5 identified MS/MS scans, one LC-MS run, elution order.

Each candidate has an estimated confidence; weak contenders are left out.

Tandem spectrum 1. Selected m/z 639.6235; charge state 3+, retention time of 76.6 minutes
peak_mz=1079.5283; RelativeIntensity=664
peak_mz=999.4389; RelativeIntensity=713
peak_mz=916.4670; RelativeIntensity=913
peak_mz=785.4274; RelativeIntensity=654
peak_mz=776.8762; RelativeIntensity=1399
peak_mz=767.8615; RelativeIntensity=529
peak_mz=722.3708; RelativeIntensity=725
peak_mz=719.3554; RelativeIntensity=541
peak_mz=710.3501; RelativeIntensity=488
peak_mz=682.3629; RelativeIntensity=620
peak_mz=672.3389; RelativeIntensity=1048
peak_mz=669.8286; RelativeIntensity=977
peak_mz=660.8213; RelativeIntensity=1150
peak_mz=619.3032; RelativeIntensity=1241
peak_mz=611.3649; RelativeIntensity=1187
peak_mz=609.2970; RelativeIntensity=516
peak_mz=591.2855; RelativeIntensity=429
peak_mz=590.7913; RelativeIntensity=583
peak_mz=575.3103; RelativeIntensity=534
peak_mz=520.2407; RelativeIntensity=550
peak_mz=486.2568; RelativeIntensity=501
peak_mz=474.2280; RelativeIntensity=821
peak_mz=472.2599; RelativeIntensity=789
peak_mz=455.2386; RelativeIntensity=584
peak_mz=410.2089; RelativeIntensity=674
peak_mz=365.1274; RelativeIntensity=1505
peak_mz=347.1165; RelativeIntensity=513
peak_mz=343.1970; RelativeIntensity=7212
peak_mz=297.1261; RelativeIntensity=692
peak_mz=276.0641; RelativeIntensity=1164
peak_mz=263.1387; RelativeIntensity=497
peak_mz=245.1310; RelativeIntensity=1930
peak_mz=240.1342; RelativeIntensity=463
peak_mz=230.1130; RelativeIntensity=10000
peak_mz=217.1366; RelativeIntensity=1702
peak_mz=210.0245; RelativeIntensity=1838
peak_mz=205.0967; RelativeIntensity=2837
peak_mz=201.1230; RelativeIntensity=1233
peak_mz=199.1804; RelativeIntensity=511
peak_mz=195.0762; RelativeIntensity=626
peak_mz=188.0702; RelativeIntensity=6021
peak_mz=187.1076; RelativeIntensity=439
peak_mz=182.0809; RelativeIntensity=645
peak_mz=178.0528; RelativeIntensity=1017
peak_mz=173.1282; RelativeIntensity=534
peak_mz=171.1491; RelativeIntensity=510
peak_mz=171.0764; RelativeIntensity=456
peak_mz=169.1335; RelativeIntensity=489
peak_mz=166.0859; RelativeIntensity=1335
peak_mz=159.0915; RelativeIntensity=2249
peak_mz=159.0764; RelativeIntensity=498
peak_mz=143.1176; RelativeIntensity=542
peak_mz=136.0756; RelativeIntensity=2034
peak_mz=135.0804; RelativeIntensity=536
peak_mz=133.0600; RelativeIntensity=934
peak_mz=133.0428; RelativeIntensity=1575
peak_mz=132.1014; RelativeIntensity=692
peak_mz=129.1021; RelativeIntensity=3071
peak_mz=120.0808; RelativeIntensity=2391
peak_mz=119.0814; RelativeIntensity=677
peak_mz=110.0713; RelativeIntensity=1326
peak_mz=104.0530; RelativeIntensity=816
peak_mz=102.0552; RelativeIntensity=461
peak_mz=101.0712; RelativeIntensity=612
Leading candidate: SGRKGADIMYTGTVDC(cam)W, secure, 99%
Interpreted peaks: y1 = 205.10 | y2 = 365.13 | b7 = 672.34 | b8 = 785.43 | b9 = 916.47 | b10 = 1079.53 | b11^2+ = 590.79 | b12^2+ = 619.30 | b13^2+ = 669.83 | b14^2+ = 719.36 | b15^2+ = 776.88 | y2-H2O = 347.12 | b13-H2O^2+ = 660.82 | b14-H2O^2+ = 710.35 | b15-H2O^2+ = 767.86 | imm(M) = 104.05 | imm(C(cam)) = 133.04 | imm(Y) = 136.08 | imm(W) = 159.09

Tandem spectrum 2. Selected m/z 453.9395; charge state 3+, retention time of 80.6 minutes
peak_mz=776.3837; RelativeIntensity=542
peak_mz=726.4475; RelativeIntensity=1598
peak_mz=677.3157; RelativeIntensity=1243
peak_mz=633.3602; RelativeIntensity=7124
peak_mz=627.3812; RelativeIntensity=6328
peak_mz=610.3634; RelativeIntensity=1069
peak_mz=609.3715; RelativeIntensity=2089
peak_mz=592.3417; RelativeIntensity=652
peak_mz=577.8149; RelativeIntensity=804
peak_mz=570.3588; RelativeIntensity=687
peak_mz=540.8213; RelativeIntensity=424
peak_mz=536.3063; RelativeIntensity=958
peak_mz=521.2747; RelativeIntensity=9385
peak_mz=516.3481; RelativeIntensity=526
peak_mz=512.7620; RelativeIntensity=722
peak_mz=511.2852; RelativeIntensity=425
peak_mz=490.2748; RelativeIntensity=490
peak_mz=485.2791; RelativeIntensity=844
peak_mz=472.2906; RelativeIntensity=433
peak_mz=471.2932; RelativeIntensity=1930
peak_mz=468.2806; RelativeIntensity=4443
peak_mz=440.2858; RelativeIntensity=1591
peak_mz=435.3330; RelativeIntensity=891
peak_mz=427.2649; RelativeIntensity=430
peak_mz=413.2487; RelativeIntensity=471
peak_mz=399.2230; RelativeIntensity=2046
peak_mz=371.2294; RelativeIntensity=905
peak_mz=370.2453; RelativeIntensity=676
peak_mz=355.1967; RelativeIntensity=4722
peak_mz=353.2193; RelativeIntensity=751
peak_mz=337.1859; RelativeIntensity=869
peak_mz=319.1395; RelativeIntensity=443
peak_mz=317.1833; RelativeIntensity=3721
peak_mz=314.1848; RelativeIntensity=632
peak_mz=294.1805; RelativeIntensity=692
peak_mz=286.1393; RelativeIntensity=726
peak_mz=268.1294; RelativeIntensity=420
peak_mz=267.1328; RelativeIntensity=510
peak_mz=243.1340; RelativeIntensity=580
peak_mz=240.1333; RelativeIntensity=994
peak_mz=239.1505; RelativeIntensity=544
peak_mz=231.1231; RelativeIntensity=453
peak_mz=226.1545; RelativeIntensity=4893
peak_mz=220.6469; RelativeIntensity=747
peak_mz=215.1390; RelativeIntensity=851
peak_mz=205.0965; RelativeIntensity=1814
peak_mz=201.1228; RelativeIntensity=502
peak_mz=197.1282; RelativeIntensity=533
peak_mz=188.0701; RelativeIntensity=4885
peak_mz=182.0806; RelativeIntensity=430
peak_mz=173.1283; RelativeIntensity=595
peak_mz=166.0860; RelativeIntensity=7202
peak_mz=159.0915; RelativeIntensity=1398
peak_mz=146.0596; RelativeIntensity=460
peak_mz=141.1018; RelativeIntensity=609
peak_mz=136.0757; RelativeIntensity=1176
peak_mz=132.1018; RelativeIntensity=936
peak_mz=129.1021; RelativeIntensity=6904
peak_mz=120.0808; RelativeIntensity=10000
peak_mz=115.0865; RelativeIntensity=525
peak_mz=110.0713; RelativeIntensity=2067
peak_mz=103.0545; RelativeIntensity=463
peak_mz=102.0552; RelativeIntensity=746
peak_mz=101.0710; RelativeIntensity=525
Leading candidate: KQLTVGVPKEIF via the M+1 peak, secure, 99%
Interpreted peaks: y1 = 166.09 | y4 = 536.31 | y5 = 633.36 | y5^2+ = 317.18 | b3 = 370.25 | b4 = 471.29 | b5 = 570.36 | b6 = 627.38 | b7 = 726.45 | b10^2+ = 540.82 | b2-H2O = 239.15 | b2-NH3 = 240.13 | b2-H2O^2+ = 120.08 | b3-NH3 = 353.22 | b6-H2O = 609.37 | internal TV-CO = 173.13 | internal VP = 197.13 | internal TV = 201.12 | internal LT = 215.14 | internal PK = 226.15 | internal EI = 243.13 | internal PKE-H2O = 337.19 | internal PKE = 355.20 | internal KEI = 371.23 | internal PKEI = 468.28 | imm(Q) = 101.07 | imm(E) = 102.06

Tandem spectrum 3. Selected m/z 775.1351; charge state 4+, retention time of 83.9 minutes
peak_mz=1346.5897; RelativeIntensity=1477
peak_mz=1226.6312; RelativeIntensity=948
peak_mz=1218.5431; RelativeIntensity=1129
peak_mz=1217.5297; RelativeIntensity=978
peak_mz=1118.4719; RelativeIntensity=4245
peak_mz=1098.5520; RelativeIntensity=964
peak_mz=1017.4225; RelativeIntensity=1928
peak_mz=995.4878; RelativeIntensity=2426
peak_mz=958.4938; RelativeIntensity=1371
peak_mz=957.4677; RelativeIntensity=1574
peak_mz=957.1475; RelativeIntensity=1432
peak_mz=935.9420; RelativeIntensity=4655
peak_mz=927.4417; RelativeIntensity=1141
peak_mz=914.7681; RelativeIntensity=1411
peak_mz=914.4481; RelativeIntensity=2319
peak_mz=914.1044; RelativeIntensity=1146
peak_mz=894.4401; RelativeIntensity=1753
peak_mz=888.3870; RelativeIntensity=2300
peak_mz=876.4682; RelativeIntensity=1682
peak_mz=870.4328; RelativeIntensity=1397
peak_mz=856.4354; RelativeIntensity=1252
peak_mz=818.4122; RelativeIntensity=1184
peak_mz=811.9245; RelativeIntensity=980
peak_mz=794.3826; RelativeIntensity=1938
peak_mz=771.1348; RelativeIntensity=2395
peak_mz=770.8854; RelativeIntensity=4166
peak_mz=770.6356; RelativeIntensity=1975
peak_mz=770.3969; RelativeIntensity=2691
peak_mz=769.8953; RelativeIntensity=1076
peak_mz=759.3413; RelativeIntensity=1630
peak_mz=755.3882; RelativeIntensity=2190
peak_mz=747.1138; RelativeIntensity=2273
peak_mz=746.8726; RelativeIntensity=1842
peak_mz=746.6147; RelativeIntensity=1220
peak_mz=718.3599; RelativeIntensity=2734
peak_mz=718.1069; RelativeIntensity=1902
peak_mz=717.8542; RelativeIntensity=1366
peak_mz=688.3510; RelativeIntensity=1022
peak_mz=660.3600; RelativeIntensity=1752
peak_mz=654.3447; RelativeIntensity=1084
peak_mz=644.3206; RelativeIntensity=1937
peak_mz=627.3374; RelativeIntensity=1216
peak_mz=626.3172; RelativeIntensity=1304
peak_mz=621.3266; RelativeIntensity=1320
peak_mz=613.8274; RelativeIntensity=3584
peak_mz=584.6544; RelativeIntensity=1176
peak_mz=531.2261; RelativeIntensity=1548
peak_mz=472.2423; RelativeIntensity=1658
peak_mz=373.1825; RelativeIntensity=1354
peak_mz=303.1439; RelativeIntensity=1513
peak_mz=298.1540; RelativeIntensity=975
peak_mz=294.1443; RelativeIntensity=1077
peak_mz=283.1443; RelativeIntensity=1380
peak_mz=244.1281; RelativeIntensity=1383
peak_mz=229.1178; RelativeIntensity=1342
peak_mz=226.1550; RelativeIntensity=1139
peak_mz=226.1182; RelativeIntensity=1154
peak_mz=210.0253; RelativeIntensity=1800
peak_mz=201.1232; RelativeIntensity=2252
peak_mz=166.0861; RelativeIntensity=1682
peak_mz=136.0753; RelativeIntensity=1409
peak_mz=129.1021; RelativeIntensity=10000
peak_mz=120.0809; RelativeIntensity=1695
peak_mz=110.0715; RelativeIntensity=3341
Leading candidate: IDKDQSPKWKPADLKEVTEEDLNNHF via the M+1 peak, secure, 99%
Interpreted peaks: y1 = 166.09 | y2 = 303.14 | y4 = 531.23 | y5 = 644.32 | y6 = 759.34 | y7 = 888.39 | y8 = 1017.42 | y9 = 1118.47 | y10 = 1217.53 | y11 = 1346.59 | y13^2+ = 794.38 | y16^2+ = 935.94 | y23^3+ = 914.10 | y24^4+ = 717.85 | y25^4+ = 746.61 | b2 = 229.12 | b4 = 472.24 | b9 = 1098.55 | b10 = 1226.63 | b10^2+ = 613.83 | b13^2+ = 755.39 | b14^2+ = 811.92 | b16^3+ = 627.34 | b17^3+ = 660.36 | b21^3+ = 818.41 | y16-NH3^2+ = 927.44 | b13-NH3^2+ = 746.87 | a2 = 201.12 | parent-H2O^4+ = 770.40 | parent-NH3^4+ = 770.64 | internal PK = 226.16 | internal DK = 244.13 | internal PADLKE = 654.34 | imm(H) = 110.07 | imm(F) = 120.08 | y24^4+ isotope = 718.11 | y24^4+ 2nd isotope = 718.36 | parent-NH3^4+ isotope = 770.89 | parent-NH3^4+ 2nd isotope = 771.13 | y10 isotope = 1218.54

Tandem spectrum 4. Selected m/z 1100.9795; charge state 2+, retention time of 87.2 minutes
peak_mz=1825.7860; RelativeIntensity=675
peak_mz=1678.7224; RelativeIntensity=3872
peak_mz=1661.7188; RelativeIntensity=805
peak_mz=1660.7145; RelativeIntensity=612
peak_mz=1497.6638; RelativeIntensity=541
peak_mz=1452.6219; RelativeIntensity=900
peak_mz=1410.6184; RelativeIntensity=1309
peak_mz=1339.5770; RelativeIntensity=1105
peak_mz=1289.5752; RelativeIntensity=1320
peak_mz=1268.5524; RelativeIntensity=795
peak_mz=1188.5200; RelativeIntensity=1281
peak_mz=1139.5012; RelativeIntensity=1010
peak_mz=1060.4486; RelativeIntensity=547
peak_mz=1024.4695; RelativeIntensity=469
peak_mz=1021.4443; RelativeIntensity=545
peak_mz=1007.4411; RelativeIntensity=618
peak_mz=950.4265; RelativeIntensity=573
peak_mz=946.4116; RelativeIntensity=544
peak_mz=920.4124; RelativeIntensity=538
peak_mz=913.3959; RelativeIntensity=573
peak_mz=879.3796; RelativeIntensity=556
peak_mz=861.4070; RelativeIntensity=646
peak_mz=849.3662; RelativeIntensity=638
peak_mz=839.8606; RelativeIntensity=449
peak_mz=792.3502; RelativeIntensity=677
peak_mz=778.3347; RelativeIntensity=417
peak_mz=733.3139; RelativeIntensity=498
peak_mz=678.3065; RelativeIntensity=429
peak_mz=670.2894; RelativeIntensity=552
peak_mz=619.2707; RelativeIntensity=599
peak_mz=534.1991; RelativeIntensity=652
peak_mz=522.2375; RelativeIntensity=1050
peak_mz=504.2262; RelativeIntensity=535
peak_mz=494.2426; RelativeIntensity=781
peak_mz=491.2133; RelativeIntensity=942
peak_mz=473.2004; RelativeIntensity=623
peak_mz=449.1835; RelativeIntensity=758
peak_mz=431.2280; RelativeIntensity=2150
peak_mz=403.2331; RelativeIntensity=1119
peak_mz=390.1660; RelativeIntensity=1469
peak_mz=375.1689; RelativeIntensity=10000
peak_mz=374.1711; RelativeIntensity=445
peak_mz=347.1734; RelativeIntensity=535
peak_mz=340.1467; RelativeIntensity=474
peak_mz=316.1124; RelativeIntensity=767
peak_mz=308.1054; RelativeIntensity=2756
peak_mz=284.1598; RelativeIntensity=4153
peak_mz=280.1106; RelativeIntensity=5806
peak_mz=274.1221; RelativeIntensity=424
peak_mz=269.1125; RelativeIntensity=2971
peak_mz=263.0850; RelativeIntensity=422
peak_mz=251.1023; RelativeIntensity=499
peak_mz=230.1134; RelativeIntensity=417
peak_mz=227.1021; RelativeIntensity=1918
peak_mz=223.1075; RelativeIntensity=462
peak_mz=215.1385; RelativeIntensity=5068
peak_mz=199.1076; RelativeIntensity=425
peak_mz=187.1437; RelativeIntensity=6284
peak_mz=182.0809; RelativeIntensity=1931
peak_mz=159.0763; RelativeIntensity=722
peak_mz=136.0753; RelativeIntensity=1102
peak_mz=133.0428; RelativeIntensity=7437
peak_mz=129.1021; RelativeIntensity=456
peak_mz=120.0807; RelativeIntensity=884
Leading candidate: TIC(cam)FPEYTGANKYDEAASY via the M+1 peak, secure, 99%
Interpreted peaks: y1 = 182.08 | y2 = 269.11 | y3 = 340.15 | y8 = 946.41 | y9 = 1060.45 | y11 = 1188.52 | y13 = 1452.62 | y15 = 1678.72 | y15^2+ = 839.86 | y16 = 1825.79 | y16^2+ = 913.40 | b2 = 215.14 | b3 = 375.17 | b4 = 522.24 | b14 = 1660.71 | y2-H2O = 251.10 | b4-H2O = 504.23 | a2 = 187.14 | a3 = 347.17 | a4 = 494.24 | internal TG = 159.08 | internal PE-CO = 199.11 | internal PE = 227.10 | internal TGA = 230.11 | internal IC(cam) = 274.12 | internal C(cam)F-CO = 280.11 | internal C(cam)F = 308.11 | internal DEA = 316.11 | internal FPE = 374.17 | internal PEY = 390.17 | internal PEYT = 491.21 | internal C(cam)FPE = 534.20 | internal PEYTGA = 619.27 | imm(F) = 120.08 | imm(C(cam)) = 133.04 | imm(Y) = 136.08 | b14 isotope = 1661.72

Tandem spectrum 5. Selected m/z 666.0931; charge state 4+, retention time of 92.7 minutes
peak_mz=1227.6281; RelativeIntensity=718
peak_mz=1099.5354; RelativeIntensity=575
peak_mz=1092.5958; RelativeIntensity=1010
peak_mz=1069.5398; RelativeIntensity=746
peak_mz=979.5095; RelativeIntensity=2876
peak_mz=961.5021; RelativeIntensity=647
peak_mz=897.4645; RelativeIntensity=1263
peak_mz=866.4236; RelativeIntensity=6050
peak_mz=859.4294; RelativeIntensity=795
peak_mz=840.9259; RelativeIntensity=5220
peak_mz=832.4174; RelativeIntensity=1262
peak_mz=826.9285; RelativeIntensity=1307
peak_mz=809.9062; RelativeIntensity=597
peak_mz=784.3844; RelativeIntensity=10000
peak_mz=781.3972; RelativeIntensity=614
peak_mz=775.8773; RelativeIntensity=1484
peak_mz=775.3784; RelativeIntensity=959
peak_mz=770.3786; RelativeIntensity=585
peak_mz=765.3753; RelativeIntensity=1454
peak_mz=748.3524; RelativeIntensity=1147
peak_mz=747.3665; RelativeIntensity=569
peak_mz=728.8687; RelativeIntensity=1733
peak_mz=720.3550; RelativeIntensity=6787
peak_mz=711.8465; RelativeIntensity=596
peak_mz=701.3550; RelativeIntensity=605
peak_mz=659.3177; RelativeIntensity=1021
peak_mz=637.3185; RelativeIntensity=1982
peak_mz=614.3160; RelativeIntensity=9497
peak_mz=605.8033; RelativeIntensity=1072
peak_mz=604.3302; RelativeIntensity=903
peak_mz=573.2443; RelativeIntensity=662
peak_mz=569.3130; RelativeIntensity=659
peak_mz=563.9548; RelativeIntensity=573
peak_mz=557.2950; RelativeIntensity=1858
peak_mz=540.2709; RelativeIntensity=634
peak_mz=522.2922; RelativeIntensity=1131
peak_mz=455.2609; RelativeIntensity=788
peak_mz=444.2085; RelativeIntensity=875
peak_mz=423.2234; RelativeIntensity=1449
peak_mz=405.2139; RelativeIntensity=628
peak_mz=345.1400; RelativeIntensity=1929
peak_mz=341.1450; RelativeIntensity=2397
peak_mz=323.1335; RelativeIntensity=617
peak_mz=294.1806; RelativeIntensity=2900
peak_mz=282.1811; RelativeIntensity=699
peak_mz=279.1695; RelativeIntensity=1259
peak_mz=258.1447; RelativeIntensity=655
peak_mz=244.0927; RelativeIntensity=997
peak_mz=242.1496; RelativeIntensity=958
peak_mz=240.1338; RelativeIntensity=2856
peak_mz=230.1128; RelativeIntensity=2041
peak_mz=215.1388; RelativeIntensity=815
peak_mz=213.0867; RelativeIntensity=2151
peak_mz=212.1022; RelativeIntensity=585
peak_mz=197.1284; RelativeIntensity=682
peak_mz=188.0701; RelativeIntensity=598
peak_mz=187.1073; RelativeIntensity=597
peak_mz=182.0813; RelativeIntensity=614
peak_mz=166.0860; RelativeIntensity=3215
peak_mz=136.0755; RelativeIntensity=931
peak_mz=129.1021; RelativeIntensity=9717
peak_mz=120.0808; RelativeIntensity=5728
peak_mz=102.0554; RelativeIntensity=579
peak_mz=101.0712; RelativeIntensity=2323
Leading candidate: KMGNLDNRIANPDQLLTQDVEKF via the M+2 peak, secure, 99%
Interpreted peaks: y1 = 166.09 | y2 = 294.18 | y3 = 423.22 | y4 = 522.29 | y5 = 637.32 | y6 = 765.38 | y7 = 866.42 | y8 = 979.51 | y9 = 1092.60 | b6 = 659.32 | b10^2+ = 557.30 | b11 = 1227.63 | b11^2+ = 614.32 | b13^2+ = 720.36 | b14^2+ = 784.38 | b15^2+ = 840.93 | b16^2+ = 897.46 | b19^2+ = 1069.54 | y3-H2O = 405.21 | y6-H2O = 747.37 | y6-NH3 = 748.35 | y8-H2O = 961.50 | b11-NH3^2+ = 605.80 | b13-NH3^2+ = 711.85 | b14-H2O^2+ = 775.38 | b14-NH3^2+ = 775.88 | b15-NH3^2+ = 832.42 | internal LT-H2O = 197.13 | internal NP = 212.10 | internal PD = 213.09 | internal LT = 215.14 | internal TQ = 230.11 | internal EK-H2O = 240.13 | internal QL = 242.15 | internal DQ = 244.09 | internal EK = 258.14 | internal PDQ = 341.15 | internal TQD = 345.14 | internal TQDV = 444.21 | imm(Q) = 101.07 | imm(E) = 102.06 | imm(F) = 120.08

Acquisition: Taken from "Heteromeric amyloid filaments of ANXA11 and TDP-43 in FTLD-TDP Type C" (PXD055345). Organism: Homo sapiens. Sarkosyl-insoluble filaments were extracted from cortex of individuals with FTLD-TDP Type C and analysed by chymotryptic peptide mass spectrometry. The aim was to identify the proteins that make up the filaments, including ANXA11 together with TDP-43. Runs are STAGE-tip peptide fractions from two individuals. Experimental condition: material: prefrontal cortex, sarkosyl-insoluble filament extract; clinical group: FTLD-TDP type C; extract: sarkosyl-insoluble, chymotrypsin digest; fraction: 4. Proteolysis was carried out with chymotrypsin. Instrument and fragmentation method: Q Exactive Plus, HCD.